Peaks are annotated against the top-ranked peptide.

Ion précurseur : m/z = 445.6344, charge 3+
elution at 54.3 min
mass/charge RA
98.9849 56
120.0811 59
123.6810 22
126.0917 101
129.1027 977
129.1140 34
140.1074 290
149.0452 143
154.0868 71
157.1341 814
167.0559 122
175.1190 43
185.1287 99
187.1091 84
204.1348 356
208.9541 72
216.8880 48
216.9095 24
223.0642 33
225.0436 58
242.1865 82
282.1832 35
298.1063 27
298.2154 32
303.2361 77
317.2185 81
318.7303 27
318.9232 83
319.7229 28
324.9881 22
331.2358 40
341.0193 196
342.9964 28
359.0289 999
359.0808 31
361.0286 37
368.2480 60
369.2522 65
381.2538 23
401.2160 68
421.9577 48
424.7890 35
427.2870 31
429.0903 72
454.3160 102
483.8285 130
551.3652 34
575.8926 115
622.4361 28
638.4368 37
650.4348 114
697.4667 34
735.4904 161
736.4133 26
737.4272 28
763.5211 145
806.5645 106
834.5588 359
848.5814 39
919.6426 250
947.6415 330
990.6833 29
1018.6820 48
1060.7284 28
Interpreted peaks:
204.1348 y2
317.2185 y3
697.4667 y7
427.2870 y8^2+
483.8285 y9^2+
575.8926 y10^2+
421.9577 y11^3+
185.1287 b2
369.2522 b3
638.4368 b5
319.7229 b5^2+
735.4904 b6
368.2480 b6^2+
848.5814 b7
424.7890 b7^2+
1018.6820 b9
187.1091 y2-17
157.1341 a2
990.6833 a9
282.1832 internal PIA
381.2538 internal PIAV
454.3160 internal K[Propionyl]LR
551.3652 internal K[Propionyl]LRP
129.1140 immonium R
Rank 1: AIK[Propionyl]LRPIAVIKG
Probability correct: 0.90
Not ruled out: -
Modified residues: propionylation on K3
Chemical formula: C63H115N17O14
Monoisotopic mass: 1333.8809 Da
Backbone bonds with an ion: 9 of 11
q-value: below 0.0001
Protein match: RNA-splicing ligase RtcB homolog (RTCB, Q9Y3I0)
Location: 494-505
Taxon: Homo sapiens
Measured neutral mass: 1333.881 Da

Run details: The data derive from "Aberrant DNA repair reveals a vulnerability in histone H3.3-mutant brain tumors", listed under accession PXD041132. Material from Homo sapiens was analysed. Conditions of this sample: strain: U2OS; material: cells (histone gel bands from total extract). Peptides were produced with trypsin as the protease. Spectra from Q Exactive HF, fragmentation method HCD.